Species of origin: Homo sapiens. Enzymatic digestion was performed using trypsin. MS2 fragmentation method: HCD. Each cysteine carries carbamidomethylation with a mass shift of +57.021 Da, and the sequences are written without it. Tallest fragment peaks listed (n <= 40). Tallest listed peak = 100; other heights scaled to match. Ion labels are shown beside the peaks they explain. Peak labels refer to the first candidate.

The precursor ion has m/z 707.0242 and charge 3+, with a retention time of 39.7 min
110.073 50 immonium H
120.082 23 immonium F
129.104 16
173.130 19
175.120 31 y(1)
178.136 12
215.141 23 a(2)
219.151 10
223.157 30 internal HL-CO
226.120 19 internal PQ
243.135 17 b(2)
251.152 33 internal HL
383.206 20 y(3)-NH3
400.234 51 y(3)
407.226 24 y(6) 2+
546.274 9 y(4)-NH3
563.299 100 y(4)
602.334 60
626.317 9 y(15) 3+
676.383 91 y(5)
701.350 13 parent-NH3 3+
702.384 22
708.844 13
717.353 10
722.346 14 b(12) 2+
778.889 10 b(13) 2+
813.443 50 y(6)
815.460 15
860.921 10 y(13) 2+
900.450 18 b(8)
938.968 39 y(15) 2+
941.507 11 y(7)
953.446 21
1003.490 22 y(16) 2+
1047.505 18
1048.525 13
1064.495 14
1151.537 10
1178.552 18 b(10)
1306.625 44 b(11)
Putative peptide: LEGVSREQ[Deamidated]FMQHLYPQR (0.99)
Monoisotopic mass: 2118.0317 Da
Backbone bonds with an ion: 10 of 16
Measured neutral mass: 2118.051 Da
Order taken from the database: G3-V4, S5-Q8, F9-M10, P15-Q16